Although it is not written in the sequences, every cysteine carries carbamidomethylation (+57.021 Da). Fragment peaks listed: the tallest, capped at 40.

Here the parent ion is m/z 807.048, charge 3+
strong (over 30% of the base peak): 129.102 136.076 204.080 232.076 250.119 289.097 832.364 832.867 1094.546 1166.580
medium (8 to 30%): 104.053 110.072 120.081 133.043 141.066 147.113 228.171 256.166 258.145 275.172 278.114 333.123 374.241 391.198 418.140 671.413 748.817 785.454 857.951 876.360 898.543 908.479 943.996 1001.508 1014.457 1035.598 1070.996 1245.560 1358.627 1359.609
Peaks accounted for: a2+ (204.080), b2+ (232.076), y20++ (1094.546), b3+ (289.097), y1-H2O+ (129.102), a1+ (133.043), y18++ (1001.508), y6+ (671.413), immonium F (120.081), y1+ (147.113), b19-H2O++ (1014.457), y7+ (785.454), y16++ (908.479), y2-NH3+ (258.145), immonium H (110.072), y17++ (943.996), y2+ (275.172), y15++ (857.951), b4+ (418.140), y9+ (1035.598), y3+ (374.241), y8+ (898.543)
Best match: CAGEDATDAFQAFHINPSLVQK [high]
Chemical formula: C105H159N29O35S
Matched intensity: 57%
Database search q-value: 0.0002
Protein match: Delta-6 fatty acid desaturase (FADS2, A6NAB8)
Residues: 63-84
Precursor neutral mass: 2418.122 Da
Termini: one end was not made by the enzyme
Residues whose order the peaks leave open: C1-A2, D8-F13, P17-L19

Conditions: Sample conditions: organism: Gallus gallus; fraction: high-pH fraction 7. The proteins had been digested by trypsin. The peptide ions were fragmented by HCD; the mass spectrometer was Q Exactive.